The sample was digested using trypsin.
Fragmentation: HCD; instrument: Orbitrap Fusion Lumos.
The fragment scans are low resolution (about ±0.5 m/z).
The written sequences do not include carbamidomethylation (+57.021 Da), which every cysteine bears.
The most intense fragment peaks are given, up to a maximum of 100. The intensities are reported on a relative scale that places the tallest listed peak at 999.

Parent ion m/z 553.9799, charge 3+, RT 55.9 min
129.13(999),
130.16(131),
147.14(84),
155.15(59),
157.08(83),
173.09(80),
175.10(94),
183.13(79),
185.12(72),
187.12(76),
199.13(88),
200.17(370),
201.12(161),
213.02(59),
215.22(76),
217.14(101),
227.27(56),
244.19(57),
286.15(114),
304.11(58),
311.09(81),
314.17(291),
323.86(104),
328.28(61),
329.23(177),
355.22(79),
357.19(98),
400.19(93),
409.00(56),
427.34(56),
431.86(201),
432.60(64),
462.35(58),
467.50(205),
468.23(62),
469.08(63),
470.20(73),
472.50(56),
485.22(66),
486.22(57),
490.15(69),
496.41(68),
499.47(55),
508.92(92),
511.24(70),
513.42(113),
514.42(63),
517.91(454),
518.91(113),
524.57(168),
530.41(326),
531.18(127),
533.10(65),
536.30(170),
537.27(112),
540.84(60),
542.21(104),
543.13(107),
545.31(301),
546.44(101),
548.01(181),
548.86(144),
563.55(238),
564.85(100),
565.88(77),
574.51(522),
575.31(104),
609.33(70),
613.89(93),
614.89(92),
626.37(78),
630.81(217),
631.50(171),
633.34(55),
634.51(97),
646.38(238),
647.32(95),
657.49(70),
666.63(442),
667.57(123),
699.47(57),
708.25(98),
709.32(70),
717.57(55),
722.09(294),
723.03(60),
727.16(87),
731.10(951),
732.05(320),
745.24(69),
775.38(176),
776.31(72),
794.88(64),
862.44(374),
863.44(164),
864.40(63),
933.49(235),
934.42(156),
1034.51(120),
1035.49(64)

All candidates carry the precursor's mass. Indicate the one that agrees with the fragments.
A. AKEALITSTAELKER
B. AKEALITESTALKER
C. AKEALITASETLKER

Result: C, AKEALITASETLKER. Per candidate, the matched b and y ions number 22 for A, 23 for B and 26 for C.

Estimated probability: 0.99
Peak assignments: y1 (175.10), y2 (304.11), y4 (545.31), y5 (646.38), y5²⁺ (323.86), y6 (775.38), y7 (862.44), y7²⁺ (431.86), y8 (933.49), y8²⁺ (467.50), y9 (1034.51), y9²⁺ (517.91), y10²⁺ (574.51), y11²⁺ (630.81), y12²⁺ (666.63), y13²⁺ (731.10), y14²⁺ (794.88), y14³⁺ (530.41), b2 (200.17), b3 (329.23), b4 (400.19), b5 (513.42), b6 (626.37), y1-H2O (157.08), y2-H2O (286.15), y9-H2O²⁺ (508.92), b2-NH3 (183.13), b6-NH3 (609.33), precursor-H2O³⁺ (548.01), y4+i (546.44), y5+i (647.32), y6+i (776.31), y7+i (863.44), y8+i (934.42), y9+i (1035.49)